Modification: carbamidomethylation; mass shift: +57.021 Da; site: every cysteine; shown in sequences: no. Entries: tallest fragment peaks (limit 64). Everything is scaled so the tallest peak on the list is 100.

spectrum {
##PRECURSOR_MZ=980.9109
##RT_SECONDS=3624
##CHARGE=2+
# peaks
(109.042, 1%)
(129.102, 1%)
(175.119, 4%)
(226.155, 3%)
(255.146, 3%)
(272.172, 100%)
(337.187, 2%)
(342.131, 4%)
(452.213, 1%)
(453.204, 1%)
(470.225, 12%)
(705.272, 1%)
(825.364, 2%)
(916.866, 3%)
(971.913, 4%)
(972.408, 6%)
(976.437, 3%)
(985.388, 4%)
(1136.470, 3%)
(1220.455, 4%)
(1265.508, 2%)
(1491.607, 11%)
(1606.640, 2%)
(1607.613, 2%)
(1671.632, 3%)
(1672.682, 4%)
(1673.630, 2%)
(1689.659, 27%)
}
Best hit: KPEDPEECPEEAYDPR - 99%
Molecular formula: C82H121N21O33S
Calculated mass: 1959.8156 Da
Precursor error: -4.3 ppm
Bonds covered: 9 of 15
Neutral mass: 1959.807 Da
Order not shown by the fragments: P5-E6, P9-D14
Interpreted peaks: 175.119 y1, 226.155 b2, 255.146 y2-NH3, 272.172 y2, 337.187 b3-H2O, 342.131 internal-PED, 452.213 b4-H2O, 470.225 b4, 705.272 internal-PEEAYD, 825.364 b7, 916.866 y15 2+, 971.913 precursor-H2O 2+, 972.408 precursor-NH3 2+, 976.437 y8, 985.388 b8, 1136.470 y9, 1265.508 y10, 1491.607 y12, 1606.640 y13, 1689.659 b14

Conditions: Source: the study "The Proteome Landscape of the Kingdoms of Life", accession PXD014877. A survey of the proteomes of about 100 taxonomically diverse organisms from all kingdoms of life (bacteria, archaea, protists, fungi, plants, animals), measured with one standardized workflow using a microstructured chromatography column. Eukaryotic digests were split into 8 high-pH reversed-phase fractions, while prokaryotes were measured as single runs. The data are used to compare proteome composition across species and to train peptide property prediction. Sample conditions: organism: Gallus gallus; fraction: high-pH fraction 7. Proteolysis: trypsin. Spectra were acquired by HCD fragmentation; the instrument was Q Exactive.